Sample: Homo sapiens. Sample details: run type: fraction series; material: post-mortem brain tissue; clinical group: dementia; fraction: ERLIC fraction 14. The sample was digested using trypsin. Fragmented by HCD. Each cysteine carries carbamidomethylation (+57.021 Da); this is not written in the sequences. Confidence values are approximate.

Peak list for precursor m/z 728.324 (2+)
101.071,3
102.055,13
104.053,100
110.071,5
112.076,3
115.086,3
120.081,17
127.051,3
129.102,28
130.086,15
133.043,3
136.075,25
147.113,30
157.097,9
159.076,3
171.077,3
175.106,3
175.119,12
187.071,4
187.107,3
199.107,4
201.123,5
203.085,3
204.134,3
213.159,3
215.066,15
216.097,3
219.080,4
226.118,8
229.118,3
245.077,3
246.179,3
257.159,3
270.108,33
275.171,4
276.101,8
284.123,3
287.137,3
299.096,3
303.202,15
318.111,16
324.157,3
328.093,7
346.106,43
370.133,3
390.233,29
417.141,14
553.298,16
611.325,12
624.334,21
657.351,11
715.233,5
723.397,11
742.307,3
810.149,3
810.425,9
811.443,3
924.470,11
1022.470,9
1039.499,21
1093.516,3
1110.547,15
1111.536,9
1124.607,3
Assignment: [Carbamyl]-GDMANNSVAYSGVK
Confidence: good, 90%
Lower-ranked matches: none in contention
Explained intensity: 50%
Protein: Plasma membrane calcium-transporting ATPase 1 (ATP2B1, P20020)
Residues: 2-15
Species: Homo sapiens
Residues the ladder does not order: G1-N5
Peak identities: {"104.05": "imm. M", "129.10": "y1-H2O+", "130.09": "y1-NH3+", "136.08": "imm. Y", "147.11": "y1+", "157.10": "internal GV", "187.11": "internal SV", "203.09": "internal MA", "246.18": "y2+", "303.20": "y3+", "318.11": "internal DMA", "390.23": "y4+", "553.30": "y5+", "624.33": "y6+", "715.23": "b7-H2O+", "723.40": "y7+", "810.43": "y8+", "924.47": "y9+"}